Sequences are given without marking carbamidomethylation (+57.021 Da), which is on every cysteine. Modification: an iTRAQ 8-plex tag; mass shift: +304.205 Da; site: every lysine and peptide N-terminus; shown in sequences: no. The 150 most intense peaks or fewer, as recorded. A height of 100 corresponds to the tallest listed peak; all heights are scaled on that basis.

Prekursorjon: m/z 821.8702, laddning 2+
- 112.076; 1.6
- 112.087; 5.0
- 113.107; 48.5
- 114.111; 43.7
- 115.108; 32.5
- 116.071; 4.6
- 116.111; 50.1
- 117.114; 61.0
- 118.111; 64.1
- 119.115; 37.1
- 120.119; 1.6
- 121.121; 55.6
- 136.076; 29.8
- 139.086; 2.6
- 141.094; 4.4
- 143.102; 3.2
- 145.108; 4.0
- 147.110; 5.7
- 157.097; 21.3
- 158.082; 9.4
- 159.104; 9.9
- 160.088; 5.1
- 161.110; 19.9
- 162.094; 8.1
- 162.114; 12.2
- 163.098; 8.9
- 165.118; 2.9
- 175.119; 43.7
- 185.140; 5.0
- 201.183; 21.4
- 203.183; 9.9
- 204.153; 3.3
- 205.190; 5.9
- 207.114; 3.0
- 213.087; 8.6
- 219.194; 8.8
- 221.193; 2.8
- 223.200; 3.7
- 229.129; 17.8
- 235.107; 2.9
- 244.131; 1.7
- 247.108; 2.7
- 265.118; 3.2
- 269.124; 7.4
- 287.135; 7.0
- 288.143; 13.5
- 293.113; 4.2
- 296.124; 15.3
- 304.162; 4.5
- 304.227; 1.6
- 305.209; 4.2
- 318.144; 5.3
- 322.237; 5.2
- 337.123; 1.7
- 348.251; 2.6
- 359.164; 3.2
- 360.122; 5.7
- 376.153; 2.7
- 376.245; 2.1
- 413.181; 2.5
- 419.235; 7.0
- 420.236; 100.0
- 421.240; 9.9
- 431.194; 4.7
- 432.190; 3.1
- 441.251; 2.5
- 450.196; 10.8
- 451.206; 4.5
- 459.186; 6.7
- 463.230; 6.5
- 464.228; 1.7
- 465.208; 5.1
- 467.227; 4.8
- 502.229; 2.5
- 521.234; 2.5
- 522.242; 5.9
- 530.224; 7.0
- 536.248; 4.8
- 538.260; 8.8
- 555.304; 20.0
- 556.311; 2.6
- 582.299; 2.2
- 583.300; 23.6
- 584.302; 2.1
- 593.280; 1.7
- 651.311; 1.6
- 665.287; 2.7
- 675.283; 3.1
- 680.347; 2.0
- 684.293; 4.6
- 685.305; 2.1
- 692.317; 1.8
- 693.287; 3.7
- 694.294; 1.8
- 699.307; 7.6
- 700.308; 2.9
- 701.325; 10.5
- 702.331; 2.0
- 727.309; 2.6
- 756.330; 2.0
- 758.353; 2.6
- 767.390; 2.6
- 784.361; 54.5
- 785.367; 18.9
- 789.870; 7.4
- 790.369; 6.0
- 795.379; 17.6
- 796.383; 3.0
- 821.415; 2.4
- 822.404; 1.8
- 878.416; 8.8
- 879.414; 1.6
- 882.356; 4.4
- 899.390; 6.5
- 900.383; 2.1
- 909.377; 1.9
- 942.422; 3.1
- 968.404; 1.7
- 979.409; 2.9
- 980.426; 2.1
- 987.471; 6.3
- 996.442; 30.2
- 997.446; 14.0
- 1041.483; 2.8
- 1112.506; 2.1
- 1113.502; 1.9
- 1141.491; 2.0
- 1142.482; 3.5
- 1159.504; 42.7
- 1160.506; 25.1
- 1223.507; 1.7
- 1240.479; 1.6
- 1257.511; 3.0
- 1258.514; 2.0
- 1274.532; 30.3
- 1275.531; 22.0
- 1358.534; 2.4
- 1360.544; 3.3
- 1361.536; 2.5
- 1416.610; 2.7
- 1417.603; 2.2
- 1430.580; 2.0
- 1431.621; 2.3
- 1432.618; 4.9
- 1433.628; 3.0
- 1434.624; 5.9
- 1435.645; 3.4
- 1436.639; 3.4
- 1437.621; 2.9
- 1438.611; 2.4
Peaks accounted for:
175.119 y1+
304.162 y2+
467.227 y3+
538.260 y4+
701.325 y5+
1223.507 y9+
420.236 b1+
583.300 b2+
680.347 b3+
795.379 b4+
942.422 b5+
287.135 y2-NH3+
450.196 y3-NH3+
521.234 y4-NH3+
684.293 y5-NH3+
784.361 y6-CH4SO+
899.390 y7-CH4SO+
996.442 y8-CH4SO+
1159.504 y9-CH4SO+
878.416 b5-CH4SO+
1041.483 b6-CH4SO+
555.304 a2+
767.390 a4+
789.870 precursor-CH4SO++
360.122 internal-PDM[Oxidation]
376.153 internal-YPD
112.087 imm(R-NH3)
136.076 imm(Y)
113.107 reporter ion
114.111 reporter ion
115.108 reporter ion
116.111 reporter ion
117.114 reporter ion
118.111 reporter ion
119.115 reporter ion
120.119 reporter ion
121.121 reporter ion
421.240 b1+ M+1
556.311 a2+ M+1
584.302 b2+ M+1
702.331 y5+ M+1
785.367 y6-CH4SO+ M+1
790.369 precursor-CH4SO++ M+1
796.383 b4+ M+1
879.414 b5-CH4SO+ M+1
997.446 y8-CH4SO+ M+1
1160.506 y9-CH4SO+ M+1
Putative peptide: DYPDM[Oxidation]YAYER
Confidence: 99%
PTMs: oxidation on M5
Mass error: -1.8 ppm
Matched intensity: 64%
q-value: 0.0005
Source protein: FMN hydroxy acid dehydrogenase domain-containing protein (PTTT1_LOCUS47036, A0A8J9SF58)
Protein positions: 365-374
Order not shown by the fragments: none

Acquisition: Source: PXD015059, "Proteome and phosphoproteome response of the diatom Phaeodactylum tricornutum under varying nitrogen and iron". Organism(s): Phaeodactylum tricornutum. Cleavage enzyme: trypsin. Acquisition was done on LTQ Orbitrap Velos.